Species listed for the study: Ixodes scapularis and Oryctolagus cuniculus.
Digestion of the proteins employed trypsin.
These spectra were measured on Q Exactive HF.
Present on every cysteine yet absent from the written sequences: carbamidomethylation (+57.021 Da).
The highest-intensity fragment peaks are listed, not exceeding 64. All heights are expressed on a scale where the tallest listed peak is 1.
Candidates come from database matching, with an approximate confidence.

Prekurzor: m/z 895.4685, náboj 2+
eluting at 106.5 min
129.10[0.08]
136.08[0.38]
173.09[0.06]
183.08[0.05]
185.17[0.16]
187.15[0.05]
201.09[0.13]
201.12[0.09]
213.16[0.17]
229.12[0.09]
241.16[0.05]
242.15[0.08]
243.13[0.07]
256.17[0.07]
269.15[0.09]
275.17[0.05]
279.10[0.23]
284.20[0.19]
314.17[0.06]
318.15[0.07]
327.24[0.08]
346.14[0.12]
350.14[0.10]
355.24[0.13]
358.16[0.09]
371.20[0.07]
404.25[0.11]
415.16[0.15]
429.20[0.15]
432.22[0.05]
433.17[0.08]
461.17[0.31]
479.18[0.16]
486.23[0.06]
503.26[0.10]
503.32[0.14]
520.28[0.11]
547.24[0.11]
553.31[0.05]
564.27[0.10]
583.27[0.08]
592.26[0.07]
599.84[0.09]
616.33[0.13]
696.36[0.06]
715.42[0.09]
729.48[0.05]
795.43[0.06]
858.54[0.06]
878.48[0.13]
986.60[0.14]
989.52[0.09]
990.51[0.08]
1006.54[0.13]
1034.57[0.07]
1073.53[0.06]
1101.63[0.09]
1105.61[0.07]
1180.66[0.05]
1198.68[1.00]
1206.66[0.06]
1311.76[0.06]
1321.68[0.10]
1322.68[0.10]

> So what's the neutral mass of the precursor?
The calculation (m/z − 1.00728) × 2 returns 1788.922 Da.

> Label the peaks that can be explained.
404.25: y4+, 503.32: y5+ +V, 858.54: y8+ +ELI, 986.60: y10+ +GA, 1101.63: y11+ +D, 1198.68: y12+ +P, 599.84: y12++, 1311.76: y13+ +L, 795.43: y15++ +YD, 201.09: b2+ +EA, 479.18: b4+ +YD, 592.26: b5+ +L, 129.10: y1-H2O+, 1180.66: y12-H2O+, 183.08: b2-H2O+, 346.14: b3-H2O+, 461.17: b4-H2O+, 173.09: a2+, 564.27: a5+, 201.12: internal SI, 229.12: internal DL, 243.13: internal EL, 279.10: internal YD, 314.17: internal AEL, 350.14: internal AYD, 371.20: internal GAEL, 583.27: internal PDGAEL, 136.08: Imm-Y

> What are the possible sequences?
EAYDLPDGAELIVGSIK (99%)
Another precursor seems to contribute: IVAALDTVQYVLNNGAK, 2+, precursor 895.00. Ions: 213.16: b2+, 275.17: y3+, 284.20: b3+, 355.24: b4+, 503.26: y5+, 878.48: y8+, 1006.54: y9+, 1105.61: y10+, 1206.66: y11+, 1321.68: y12+